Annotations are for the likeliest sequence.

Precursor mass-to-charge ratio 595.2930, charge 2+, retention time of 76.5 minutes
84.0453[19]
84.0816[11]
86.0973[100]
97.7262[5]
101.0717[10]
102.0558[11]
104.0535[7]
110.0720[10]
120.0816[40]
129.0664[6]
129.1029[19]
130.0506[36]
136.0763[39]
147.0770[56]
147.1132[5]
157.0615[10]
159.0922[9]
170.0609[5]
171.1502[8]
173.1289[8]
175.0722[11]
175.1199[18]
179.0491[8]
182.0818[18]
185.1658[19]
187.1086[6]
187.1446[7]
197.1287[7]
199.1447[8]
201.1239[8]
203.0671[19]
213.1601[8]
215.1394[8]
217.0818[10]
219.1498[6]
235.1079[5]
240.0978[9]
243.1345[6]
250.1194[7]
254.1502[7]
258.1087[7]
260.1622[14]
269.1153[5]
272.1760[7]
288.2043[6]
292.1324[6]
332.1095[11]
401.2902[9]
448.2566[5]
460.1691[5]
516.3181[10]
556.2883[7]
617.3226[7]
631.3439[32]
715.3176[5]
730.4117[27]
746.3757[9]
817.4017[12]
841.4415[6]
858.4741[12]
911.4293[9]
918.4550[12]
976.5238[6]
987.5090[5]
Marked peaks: 84.0453 immonium E-H2O | 86.0973 immonium L/I | 101.0717 immonium Q | 102.0558 immonium E | 175.0722 a_2 | 175.1199 y_1 | 203.0671 b_2 | 288.2043 y_2 | 332.1095 b_3 | 401.2902 y_3 | 460.1691 b_4 | 516.3181 y_4 | 631.3439 y_5 | 730.4117 y_6 | 841.4415 y_7-NH3 | 858.4741 y_7 | 987.5090 y_8
Assignment: SDEQVDDILR
Estimated confidence: 99%
Lower-ranked matches: none
PTMs: none
Elemental formula: C48H80N14O21
Calculated mass: 1188.5622 Da
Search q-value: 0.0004
Protein's organism: Nematostella vectensis
Termini: one end was not made by the enzyme
Residues whose order the peaks leave open: S1-D2

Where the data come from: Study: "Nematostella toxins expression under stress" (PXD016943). The sample was obtained from Nematostella vectensis. Cleaved with trypsin. The measurements used Q Exactive as the mass spectrometer and HCD for fragmentation.